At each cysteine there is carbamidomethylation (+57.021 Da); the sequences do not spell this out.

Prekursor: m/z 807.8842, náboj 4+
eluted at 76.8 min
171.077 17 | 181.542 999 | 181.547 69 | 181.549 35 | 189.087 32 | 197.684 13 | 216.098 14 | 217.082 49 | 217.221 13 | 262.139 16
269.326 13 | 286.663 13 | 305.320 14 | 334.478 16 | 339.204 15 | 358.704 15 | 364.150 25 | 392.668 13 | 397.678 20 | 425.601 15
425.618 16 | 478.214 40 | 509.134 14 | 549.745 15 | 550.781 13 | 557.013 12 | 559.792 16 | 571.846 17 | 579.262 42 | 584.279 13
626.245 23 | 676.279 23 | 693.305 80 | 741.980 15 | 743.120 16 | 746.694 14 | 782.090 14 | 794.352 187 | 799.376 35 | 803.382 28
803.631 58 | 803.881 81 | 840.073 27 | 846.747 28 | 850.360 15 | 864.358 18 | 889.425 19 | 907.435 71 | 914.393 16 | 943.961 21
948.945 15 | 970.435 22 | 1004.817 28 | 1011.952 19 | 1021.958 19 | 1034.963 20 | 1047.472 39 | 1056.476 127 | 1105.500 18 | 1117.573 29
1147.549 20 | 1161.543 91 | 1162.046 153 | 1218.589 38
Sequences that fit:
* SEFLNFFYNHCMHVLTAPLLTNTSEDK [probable]
Modified residues: only the fixed ones; Calculated mass: 3227.5056 Da; Error: +0.6 ppm; Intensity explained: 43%; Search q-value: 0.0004; Protein match: Serine/threonine-protein phosphatase 4 regulatory subunit 3B (PPP4R3B, Q5MIZ7); Organism: Homo sapiens; Measured neutral mass: 3227.508 Da; Order not shown by the fragments: S1-E2, L4-H13, V14-L15, T16-A17, P18-L19, S24-E25, D26-K27
Peak labels:
189.087 a2
217.082 b2
262.139 y2
364.150 b3
397.678 y7²⁺
478.214 y4
550.781 y10-NH3²⁺
579.262 y5
676.279 y6-NH3
693.305 y6
794.352 y7
803.382 prec-H2O⁴⁺
803.631 prec-NH3⁴⁺
803.881 prec-NH3⁴⁺ M+1
864.358 b13²⁺
889.425 y8-H2O
907.435 y8
970.435 b15²⁺
1004.817 y25³⁺
1011.952 b16-H2O²⁺
1047.472 b17-H2O²⁺
1056.476 b17²⁺
1117.573 y10
1161.543 b19²⁺
1162.046 b19²⁺ M+1

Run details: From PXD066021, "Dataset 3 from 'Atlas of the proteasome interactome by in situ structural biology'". Sample: Homo sapiens. Recorded for this sample: strain: HCT116; material: cells; genotype: RPN11 biotin-TEV tagged knock-in; treatment: in situ SDA UV crosslinking. The digesting enzyme was trypsin. Spectra from Orbitrap Eclipse.